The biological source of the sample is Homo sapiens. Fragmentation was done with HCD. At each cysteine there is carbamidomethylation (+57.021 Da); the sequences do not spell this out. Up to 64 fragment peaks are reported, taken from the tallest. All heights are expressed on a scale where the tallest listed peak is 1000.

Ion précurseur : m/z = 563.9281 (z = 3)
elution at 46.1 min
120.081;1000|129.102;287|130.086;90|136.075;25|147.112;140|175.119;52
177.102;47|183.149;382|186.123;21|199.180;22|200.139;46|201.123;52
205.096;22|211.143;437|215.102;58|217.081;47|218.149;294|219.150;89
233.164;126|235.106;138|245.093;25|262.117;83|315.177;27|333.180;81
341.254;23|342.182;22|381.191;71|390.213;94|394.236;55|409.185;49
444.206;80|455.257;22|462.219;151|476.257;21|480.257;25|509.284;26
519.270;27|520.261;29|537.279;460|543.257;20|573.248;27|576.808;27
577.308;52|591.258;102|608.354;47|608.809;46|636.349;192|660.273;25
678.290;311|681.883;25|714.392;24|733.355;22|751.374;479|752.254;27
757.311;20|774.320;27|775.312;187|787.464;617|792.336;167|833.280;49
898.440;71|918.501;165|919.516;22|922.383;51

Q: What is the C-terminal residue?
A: The residue is lysine (K).

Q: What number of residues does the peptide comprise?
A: Its length is 15 residues.

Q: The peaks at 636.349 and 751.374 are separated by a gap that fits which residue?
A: Difference 115.025, in line with aspartate (D) (residue mass 115.027).

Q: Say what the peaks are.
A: y1 (147.112) | y2 (218.149) | y3 (333.180) | y4 (462.219) | y5 (591.258) | y6 (678.290) | y7 (792.336) | b2 (186.123) | b4 (390.213) | b5 (537.279) | b6 (636.349) | b7 (751.374) | b8 (898.440) | y1-H2O (129.102) | y1-NH3 (130.086) | y2-H2O (200.139) | y2-NH3 (201.123) | y4-H2O (444.206) | y5-H2O (573.248) | y6-H2O (660.273) | y7-H2O (774.320) | y7-NH3 (775.312) | y8-NH3 (922.383) | b3-H2O (315.177) | b5-H2O (519.270) | b5-NH3 (520.261) | b7-H2O (733.355) | a5 (509.284) | a6 (608.354) | GF-CO internal (177.102) | GF internal (205.096) | VD internal (215.102) | SE internal (217.081) | FN internal (262.117) | GFGF internal (409.185) | imm. F (120.081) | y2 13C (219.150)

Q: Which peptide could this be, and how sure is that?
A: KGFGFVDFNSEEDAK (firm)

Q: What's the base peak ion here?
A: Assignment for m/z 120.081: imm. F, i.e. the immonium ion of phenylalanine.